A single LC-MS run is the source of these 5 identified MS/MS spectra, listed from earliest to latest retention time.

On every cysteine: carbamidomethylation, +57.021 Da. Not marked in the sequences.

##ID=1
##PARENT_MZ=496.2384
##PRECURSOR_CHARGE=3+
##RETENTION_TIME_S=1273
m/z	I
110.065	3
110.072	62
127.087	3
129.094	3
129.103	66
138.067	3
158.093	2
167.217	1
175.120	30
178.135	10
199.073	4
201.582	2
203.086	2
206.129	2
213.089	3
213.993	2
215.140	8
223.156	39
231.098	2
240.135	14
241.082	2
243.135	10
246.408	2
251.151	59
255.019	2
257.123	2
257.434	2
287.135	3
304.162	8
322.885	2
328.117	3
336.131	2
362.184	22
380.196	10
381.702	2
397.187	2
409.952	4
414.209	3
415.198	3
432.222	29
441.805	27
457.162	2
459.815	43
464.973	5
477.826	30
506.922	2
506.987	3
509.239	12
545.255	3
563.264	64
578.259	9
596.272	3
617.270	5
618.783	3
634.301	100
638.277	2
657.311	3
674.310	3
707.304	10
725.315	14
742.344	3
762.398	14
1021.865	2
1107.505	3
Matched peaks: 110.072 is immonium H, 158.093 is y1-NH3, 175.120 is y1, 203.086 is int(AM), 215.140 is int(LE-CO), 223.156 is a2, 243.135 is int(LE), 251.151 is b2, 287.135 is y2-NH3, 304.162 is y2, 362.184 is b3-H2O, 380.196 is b3, 381.702 is y6^2+, 414.209 is y3-H2O, 415.198 is y3-NH3, 432.222 is y3, 509.239 is b4, 545.255 is y4-H2O, 563.264 is y4, 578.259 is b5-H2O, 596.272 is b5, 617.270 is y5-NH3, 618.783 is y10^2+, 634.301 is y5, 707.304 is b6-H2O, 725.315 is b6, 762.398 is y6
Best hit: HLEESEKAMQER
Conf.: confident, 99%

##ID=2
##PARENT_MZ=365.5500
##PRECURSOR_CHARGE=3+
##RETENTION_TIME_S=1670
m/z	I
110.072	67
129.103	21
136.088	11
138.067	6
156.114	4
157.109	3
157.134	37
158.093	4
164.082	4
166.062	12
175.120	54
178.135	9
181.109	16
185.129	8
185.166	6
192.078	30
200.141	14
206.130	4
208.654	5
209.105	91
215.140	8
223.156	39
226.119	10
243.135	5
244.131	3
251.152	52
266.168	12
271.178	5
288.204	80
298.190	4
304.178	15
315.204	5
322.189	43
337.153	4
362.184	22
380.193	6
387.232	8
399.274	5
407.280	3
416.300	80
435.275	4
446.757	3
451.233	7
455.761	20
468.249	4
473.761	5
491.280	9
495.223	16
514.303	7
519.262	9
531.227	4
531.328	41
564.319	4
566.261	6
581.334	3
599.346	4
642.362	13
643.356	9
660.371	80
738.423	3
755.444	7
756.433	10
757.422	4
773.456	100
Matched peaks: 110.072 is immonium H, 157.109 is y1-H2O, 157.134 is a2, 158.093 is y1-NH3, 175.120 is y1, 181.109 is int(AH-CO), 185.129 is b2, 200.141 is y3-NH3^2+, 208.654 is y3^2+, 209.105 is int(AH), 215.140 is int(LE-CO), 223.156 is int(HL-CO), 243.135 is int(LE), 244.131 is int(DK), 251.152 is int(HL), 266.168 is y4^2+, 271.178 is y2-NH3, 288.204 is y2, 304.178 is b3-H2O, 322.189 is b3, 362.184 is int(HLE-H2O), 380.193 is int(HLE), 387.232 is y6^2+, 399.274 is y3-NH3, 407.280 is a4, 416.300 is y3, 435.275 is b4, 446.757 is y7-H2O^2+, 451.233 is int(AHLE), 455.761 is y7^2+, 491.280 is y8^2+, 495.223 is int(HLED), 514.303 is y4-NH3, 531.328 is y4, 564.319 is b5, 642.362 is y5-H2O, 660.371 is y5, 755.444 is y6-H2O, 756.433 is y6-NH3, 773.456 is y6
Best hit: LAHLEDKLR
Conf.: confident, 99%

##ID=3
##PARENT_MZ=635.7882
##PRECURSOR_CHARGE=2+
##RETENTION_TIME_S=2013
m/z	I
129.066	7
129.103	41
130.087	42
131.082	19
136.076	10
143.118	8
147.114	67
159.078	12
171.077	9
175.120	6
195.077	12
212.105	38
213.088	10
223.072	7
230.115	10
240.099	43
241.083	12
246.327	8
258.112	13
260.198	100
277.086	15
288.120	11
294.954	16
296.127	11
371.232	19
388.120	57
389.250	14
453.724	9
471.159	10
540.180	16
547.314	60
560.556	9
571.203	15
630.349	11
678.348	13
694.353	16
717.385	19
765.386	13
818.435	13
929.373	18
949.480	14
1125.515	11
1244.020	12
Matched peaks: 129.103 is y1-H2O, 130.087 is y1-NH3, 131.082 is int(SA-CO), 147.114 is y1, 159.078 is int(SA), 230.115 is a2, 240.099 is b2-H2O, 241.083 is b2-NH3, 258.112 is b2, 260.198 is y2, 277.086 is int(EM[+15.9949]), 288.120 is int(SAE), 371.232 is y3-H2O, 388.120 is b3-NH3, 547.314 is y5, 678.348 is y6, 765.386 is y7
Best hit: QEM[+15.9949]TSMSAELK
Conf.: confident, 99%

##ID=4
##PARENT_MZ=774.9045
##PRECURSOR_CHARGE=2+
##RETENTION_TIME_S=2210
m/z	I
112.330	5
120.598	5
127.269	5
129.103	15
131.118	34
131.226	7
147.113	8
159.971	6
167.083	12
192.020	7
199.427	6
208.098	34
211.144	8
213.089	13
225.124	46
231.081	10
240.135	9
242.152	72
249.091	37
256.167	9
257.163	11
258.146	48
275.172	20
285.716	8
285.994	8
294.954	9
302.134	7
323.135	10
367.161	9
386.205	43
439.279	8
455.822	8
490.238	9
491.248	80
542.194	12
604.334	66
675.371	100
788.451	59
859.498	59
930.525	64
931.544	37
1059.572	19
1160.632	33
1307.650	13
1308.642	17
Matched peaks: 129.103 is y1-H2O, 147.113 is y1, 225.124 is b2-NH3, 231.081 is int(M[+15.9949]T-H2O), 242.152 is b2, 249.091 is int(M[+15.9949]T), 256.167 is int(AAL), 257.163 is y2-H2O, 258.146 is y2-NH3, 275.172 is y2, 302.134 is int(TEA), 386.205 is y3-H2O, 490.238 is b4, 491.248 is y4, 604.334 is y5, 675.371 is y6, 788.451 is y7, 859.498 is y8, 930.525 is y9, 1059.572 is y10, 1160.632 is y11, 1307.650 is y12, 1308.642 is y12 13C
Best hit: LQM[+15.9949]TEAALALSEQK
Conf.: confident, 99%

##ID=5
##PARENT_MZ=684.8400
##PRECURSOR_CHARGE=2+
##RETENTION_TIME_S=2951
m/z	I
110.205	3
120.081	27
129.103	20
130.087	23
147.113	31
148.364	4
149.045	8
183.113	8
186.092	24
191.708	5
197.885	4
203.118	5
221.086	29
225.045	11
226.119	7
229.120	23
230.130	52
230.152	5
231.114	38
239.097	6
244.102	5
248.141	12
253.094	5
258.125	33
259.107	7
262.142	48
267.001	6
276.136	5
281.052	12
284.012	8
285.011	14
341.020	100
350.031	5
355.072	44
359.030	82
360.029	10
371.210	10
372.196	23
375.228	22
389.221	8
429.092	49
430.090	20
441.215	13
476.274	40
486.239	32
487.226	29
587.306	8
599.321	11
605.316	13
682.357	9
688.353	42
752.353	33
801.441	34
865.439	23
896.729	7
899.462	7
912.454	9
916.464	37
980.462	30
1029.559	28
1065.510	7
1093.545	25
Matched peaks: 120.081 is immonium F, 129.103 is y1-H2O, 130.087 is y1-NH3, 147.113 is y1, 248.141 is a2, 258.125 is b2-H2O, 259.107 is b2-NH3, 262.142 is y2, 276.136 is b2, 371.210 is b3-H2O, 372.196 is b3-NH3, 375.228 is y3, 389.221 is b3, 476.274 is y4, 486.239 is b4-H2O, 487.226 is b4-NH3, 587.306 is y5-H2O, 599.321 is b5-H2O, 605.316 is y5, 688.353 is y6-CH4SO, 752.353 is y6, 801.441 is y7-CH4SO, 865.439 is y7, 916.464 is y8-CH4SO, 980.462 is y8, 1029.559 is y9-CH4SO, 1093.545 is y9
Best hit: QFLDLM[+15.9949]ETIDK
Conf.: confident, 99%

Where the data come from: Organism: Homo sapiens. Protease used: trypsin. The fragments were produced by HCD.